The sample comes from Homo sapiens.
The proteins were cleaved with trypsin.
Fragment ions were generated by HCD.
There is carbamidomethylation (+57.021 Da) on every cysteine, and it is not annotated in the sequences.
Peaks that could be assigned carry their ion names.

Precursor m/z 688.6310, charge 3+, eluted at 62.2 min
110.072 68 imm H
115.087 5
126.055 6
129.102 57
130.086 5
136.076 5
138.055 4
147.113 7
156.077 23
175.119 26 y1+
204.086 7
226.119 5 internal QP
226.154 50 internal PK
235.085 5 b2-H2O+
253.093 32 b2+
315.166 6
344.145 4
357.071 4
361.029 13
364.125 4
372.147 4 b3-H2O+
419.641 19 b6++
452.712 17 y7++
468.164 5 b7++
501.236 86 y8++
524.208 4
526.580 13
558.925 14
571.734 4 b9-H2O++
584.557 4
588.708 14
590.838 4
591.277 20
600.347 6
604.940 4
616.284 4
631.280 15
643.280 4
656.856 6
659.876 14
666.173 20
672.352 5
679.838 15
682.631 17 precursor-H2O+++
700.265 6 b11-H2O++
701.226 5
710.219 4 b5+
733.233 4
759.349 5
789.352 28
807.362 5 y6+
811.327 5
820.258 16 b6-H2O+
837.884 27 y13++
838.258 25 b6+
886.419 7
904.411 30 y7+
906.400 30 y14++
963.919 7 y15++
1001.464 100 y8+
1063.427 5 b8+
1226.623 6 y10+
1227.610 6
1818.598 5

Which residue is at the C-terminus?
Arginine [R].

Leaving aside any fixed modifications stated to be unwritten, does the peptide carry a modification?
Yes, specifically deamidation on N2.

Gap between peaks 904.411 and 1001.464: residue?
The peaks are 97.053 apart, matching proline (P) with residue mass 97.053.

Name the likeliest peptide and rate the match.
HN(deam)HCCQPKPPCCIQAR (prob. 99%)